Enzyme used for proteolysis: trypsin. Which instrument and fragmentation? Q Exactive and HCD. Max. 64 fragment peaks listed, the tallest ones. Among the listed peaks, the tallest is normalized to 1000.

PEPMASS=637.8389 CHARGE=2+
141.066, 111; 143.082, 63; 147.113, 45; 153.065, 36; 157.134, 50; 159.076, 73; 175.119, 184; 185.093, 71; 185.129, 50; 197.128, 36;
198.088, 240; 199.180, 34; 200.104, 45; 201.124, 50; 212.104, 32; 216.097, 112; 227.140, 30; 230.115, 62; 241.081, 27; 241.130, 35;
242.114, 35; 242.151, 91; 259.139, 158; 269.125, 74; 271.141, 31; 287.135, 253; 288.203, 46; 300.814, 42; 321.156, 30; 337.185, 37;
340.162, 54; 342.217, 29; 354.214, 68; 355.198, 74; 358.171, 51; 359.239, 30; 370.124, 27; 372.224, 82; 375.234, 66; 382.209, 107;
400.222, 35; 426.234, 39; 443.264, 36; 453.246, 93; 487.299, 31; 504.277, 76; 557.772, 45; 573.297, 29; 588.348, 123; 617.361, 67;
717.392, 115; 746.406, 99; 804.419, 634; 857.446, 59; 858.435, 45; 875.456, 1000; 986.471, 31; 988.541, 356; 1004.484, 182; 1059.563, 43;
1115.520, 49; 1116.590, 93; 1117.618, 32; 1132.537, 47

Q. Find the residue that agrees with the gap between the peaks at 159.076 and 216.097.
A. The gap amounts to 57.021; the matching residue is glycine (G) at residue mass 57.021.

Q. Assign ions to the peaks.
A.
y1+ +R 175.119
y2+ +L 288.203
y3+ +A 359.239
y4+ +Q 487.299
y5+ +T 588.348
y6+ +E 717.392
y7+ +S 804.419
y8+ +A 875.456
y9+ +L 988.541
y11+ +GA 1116.590
b2+ +GT 159.076
b3+ +G 216.097
b4+ +A 287.135
b5+ +L 400.222
y3-NH3+ 342.217
y8-H2O+ 857.446
y8-NH3+ 858.435
b2-H2O+ 141.066
b3-H2O+ 198.088
b4-H2O+ 269.125
b5-H2O+ 382.209
b6-H2O+ 453.246
a4+ 259.139
a5+ 372.224
int(AL-CO) 157.134
int(AL) 185.129
int(QA) 200.104
int(TQ-H2O) 212.104
int(TQ) 230.115
int(GAL) 242.151

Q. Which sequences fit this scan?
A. GTGALASETQALR (99%)
Looks chimeric with: AAQEEELESLR, charge 2, m/z 637.81; its peaks: b2+ 143.082, b3+ 271.141, y3+ 375.234, y4+ 504.277, y5+ 617.361, y6+ 746.406, y8+ 1004.484